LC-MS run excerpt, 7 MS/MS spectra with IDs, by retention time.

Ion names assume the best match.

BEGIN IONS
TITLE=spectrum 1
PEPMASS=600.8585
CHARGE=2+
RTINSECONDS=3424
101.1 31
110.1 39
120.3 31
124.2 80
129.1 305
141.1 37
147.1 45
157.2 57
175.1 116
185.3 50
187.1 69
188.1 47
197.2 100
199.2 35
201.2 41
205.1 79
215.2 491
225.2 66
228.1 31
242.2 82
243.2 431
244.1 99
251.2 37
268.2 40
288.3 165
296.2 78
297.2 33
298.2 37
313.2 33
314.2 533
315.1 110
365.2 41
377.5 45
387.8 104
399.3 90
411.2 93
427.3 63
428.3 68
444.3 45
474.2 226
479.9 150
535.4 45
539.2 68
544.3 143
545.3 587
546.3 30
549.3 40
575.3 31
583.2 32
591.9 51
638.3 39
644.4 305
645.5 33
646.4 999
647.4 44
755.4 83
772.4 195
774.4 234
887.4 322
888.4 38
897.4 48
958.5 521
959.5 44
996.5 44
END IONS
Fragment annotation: {"y_1 +R": 175.1, "y_2 +I": 288.3, "y_5 +FGG": 549.3, "y_6 +P": 646.4, "y_7 +K": 774.4, "y_7 2+": 387.8, "y_8 +L": 887.4, "y_8 2+": 444.3, "y_9 +A": 958.5, "y_9 2+": 479.9, "y_10 2+ +E": 544.3, "b_2 +IE": 243.2, "b_3 +A": 314.2, "b_4 +L": 427.3, "y_1-H2O": 157.2, "b_2-H2O": 225.2, "b_3-H2O": 296.2, "a_2": 215.2, "a_4": 399.3, "precursor-H2O 2+": 591.9, "y_6 isotope": 647.4, "y_8 isotope": 888.4, "y_9 isotope": 959.5}
Plausible peptides:
1. IEALKPFGGIR | 99%
Error: -0.2 ppm | Order not shown by the fragments: F7-G9

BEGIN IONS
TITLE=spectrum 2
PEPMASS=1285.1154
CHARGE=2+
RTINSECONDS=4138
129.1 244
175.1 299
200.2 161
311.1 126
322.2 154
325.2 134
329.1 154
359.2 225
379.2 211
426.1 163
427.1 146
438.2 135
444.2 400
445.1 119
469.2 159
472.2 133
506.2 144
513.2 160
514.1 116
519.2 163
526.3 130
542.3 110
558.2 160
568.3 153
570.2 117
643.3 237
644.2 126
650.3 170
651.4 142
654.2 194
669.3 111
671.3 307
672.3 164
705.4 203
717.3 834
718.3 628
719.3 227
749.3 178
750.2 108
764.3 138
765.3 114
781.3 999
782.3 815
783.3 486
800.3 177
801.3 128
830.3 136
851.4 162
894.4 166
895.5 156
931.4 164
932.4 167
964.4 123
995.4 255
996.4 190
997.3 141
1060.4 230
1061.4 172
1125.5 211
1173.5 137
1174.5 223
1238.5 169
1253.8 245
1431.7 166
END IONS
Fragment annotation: {"y_1 +R": 175.1, "y_2 +F": 322.2, "y_3 +M[Oxidation]": 469.2, "y_4 +T": 570.2, "y_6 +PN": 781.3, "y_7 +L": 894.4, "y_8 +T": 995.4, "b_2 +AK": 200.2, "b_3 +E": 329.1, "b_4 +D": 444.2, "b_5 +N": 558.2, "b_6 +I": 671.3, "b_7 +E": 800.3, "y_6-NH3": 764.3, "b_3-H2O": 311.1, "b_4-H2O": 426.1, "b_6-NH3": 654.2, "a_6": 643.3, "b_4 isotope": 445.1, "b_6 isotope": 672.3, "y_8 isotope": 996.4}
Plausible peptides:
1. AKEDNIEM[Oxidation]QGTVLETLPNTM[Oxidation]FR | 99%
Error: -1.5 ppm | Order not shown by the fragments: A1-K2, M8-E14, P17-N18

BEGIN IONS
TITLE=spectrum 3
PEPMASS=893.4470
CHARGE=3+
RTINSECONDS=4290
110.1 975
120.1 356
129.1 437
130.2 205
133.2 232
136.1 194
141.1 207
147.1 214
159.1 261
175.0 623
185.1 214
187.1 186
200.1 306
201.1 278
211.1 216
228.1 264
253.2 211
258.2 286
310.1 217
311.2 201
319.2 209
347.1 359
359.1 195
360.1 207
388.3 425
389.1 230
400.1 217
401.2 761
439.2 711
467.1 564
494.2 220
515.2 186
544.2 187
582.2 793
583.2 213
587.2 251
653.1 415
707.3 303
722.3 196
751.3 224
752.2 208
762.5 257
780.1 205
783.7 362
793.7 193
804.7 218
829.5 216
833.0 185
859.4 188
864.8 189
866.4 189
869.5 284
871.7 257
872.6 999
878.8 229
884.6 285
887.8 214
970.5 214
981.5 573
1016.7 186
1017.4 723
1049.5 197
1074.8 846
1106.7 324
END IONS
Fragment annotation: {"y_1 +R": 175.0, "y_3 +IL": 401.2, "y_5 +AD": 587.2, "y_16 2+": 970.5, "y_18 2+ +AS": 1049.5, "y_19 2+ +D": 1106.7, "y_20 3+ +H": 783.7, "y_21 3+ +F": 833.0, "b_4": 467.1, "b_5 +D": 582.2, "b_6 +A": 653.1, "b_14 2+": 804.7, "a_4": 439.2, "imm. H": 110.1, "imm. F": 120.1, "b_5 isotope": 583.2}
Plausible peptides:
1. [Gln->pyro-Glu]-QAFHDASFM[Oxidation]LRPAHQQQVADILR | 90%
Error: +0.3 ppm | Order not shown by the fragments: Q1-A2, F8-H14, Q15-V18, A19-D20

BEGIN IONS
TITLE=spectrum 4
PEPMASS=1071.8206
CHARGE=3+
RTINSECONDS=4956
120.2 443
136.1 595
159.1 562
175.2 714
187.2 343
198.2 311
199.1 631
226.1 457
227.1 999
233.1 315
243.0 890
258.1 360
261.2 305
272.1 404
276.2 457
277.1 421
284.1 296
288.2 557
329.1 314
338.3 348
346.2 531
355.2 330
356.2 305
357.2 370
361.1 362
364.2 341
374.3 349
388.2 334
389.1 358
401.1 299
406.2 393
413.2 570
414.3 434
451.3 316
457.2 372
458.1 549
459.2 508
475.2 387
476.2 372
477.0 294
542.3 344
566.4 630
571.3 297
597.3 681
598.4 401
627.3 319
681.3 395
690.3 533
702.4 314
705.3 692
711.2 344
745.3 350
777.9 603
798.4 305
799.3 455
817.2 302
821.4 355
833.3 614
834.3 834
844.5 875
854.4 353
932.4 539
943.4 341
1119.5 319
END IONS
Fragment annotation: {"y_1 +R": 175.2, "y_2 +T": 276.2, "y_3 +H": 413.2, "y_4 +E": 542.3, "y_5 +Y": 705.3, "y_6 +Q": 833.3, "y_7 +V": 932.4, "b_2 +QN": 243.0, "b_3 +Y": 406.2, "imm. Y": 136.1, "imm. W": 159.1}
Plausible peptides:
1. QNYSLTWNGGWDNGVTTSNWVQYEHTR | 90%
Error: +2.0 ppm | Order not shown by the fragments: Q1-N2, S4-W20

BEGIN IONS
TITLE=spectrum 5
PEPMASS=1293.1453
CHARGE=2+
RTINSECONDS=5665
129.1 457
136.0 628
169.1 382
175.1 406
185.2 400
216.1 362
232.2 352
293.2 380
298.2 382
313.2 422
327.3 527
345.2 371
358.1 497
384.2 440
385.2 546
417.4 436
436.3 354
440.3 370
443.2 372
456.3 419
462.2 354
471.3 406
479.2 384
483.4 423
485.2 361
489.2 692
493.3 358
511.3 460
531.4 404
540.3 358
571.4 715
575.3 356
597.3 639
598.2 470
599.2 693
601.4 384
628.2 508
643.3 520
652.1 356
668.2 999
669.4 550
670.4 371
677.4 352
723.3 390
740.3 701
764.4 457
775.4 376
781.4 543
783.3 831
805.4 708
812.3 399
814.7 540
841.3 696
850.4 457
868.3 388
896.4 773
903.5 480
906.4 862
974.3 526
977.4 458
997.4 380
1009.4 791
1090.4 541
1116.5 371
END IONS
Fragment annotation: {"y_4": 489.2, "y_7 +SND": 805.4, "y_8 +T": 906.4, "y_9 +A": 977.4, "y_10 +L": 1090.4, "b_2 +TN": 216.1, "b_3 +E": 345.2, "b_6 +SVH": 668.2, "b_7 +D": 783.3, "b_8 +I": 896.4, "b_9 +I": 1009.4, "b_6 isotope": 669.4}
Plausible peptides:
1. TNESVHDIIVNC[Carbamidomethyl]LLATSNDLQTK | 99%
Error: -1.6 ppm | Species: Salmonella phage | Order not shown by the fragments: T1-N2, S4-H6, V10-L13, S17-D19, L20-K23

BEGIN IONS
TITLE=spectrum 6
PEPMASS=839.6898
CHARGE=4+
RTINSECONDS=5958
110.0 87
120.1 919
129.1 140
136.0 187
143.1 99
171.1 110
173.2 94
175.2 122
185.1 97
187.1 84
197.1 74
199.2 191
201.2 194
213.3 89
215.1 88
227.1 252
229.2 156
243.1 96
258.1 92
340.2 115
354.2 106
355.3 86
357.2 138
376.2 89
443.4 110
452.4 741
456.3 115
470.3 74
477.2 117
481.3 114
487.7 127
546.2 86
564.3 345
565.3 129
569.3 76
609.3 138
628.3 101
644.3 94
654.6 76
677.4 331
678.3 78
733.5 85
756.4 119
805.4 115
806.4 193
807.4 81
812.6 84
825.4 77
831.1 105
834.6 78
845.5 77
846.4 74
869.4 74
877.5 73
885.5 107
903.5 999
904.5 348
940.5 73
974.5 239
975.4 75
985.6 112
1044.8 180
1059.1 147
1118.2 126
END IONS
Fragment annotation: {"y_1 +R": 175.2, "y_3 +SN": 376.2, "y_4 +T": 477.2, "y_5 +S": 564.3, "y_6 +L": 677.4, "y_7 +E": 806.4, "y_8 +P": 903.5, "y_8 2+": 452.4, "y_9 +A": 974.5, "b_4": 357.2, "b_5 +V": 456.3, "b_6 +I": 569.3, "b_9 +KDQ": 940.5, "b_19 2+": 1044.8, "b_20 2+ +F": 1118.2, "a_2": 201.2, "b_8 or b_22-H2O 3+": 812.6, "imm. F": 120.1, "imm. Y": 136.0, "y_5 isotope": 565.3, "y_6 isotope": 678.3, "y_7 isotope": 807.4, "y_8 isotope": 904.5, "y_9 isotope": 975.4}
Plausible peptides:
1. VEAGVIKDQLNQALKPYGYFFAPELSTSNR | 99%
Error: +1.6 ppm | Order not shown by the fragments: V1-G4, K7-Q9, L10-Y19, S28-N29

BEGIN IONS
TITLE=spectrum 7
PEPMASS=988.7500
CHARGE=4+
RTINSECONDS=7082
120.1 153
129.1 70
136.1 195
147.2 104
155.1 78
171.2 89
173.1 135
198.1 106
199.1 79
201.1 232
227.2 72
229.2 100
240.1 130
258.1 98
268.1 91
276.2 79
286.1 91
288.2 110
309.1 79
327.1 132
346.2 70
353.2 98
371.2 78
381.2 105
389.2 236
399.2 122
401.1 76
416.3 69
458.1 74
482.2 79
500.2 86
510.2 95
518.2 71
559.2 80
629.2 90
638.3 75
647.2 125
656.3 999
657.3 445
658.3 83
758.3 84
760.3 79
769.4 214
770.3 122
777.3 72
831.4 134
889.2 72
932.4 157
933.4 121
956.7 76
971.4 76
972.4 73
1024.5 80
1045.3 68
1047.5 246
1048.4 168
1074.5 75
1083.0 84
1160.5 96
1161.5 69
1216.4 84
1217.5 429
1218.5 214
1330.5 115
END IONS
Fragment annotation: {"y_1 +K": 147.2, "y_2 +E": 276.2, "y_5 +GIL": 559.2, "y_6 +P": 656.3, "y_7 +L": 769.4, "y_8 +Y": 932.4, "y_9 +D": 1047.5, "y_10 +L": 1160.5, "y_11 +G": 1217.5, "y_12 +L": 1330.5, "b_2 +AE": 201.1, "b_3 +S": 288.2, "b_5 +TE": 518.2, "b_6 +E": 647.2, "b_19 2+": 1083.0, "y_1-H2O": 129.1, "y_2-H2O": 258.1, "y_6-H2O": 638.3, "b_5-H2O": 500.2, "b_6-H2O": 629.2, "b_18-H2O 2+": 1024.5, "a_2": 173.1, "y_3 or b_4": 389.2, "imm. F": 120.1, "imm. Y": 136.1, "y_6 isotope": 657.3, "y_7 isotope": 770.3, "y_9 isotope": 1048.4, "y_10 isotope": 1161.5, "y_11 isotope": 1218.5}
Plausible peptides:
1. AESTEEFNSVLYNEHTTLVEQSLLGLDYLPGILEK | 90%
Error: +0.8 ppm | Species: Salmonella phage | Order not shown by the fragments: A1-E2, T4-E5, F7-V19, E20-L23, G31-L33

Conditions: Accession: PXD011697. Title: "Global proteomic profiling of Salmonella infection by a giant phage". Origin (species): Salmonella phage SPN3US. Sample conditions: material: cells; medium: M9CA medium with glucose. For digestion, trypsin was used. Recorded on Orbitrap Fusion Lumos. Expect fragment mass errors of up to 0.5 m/z.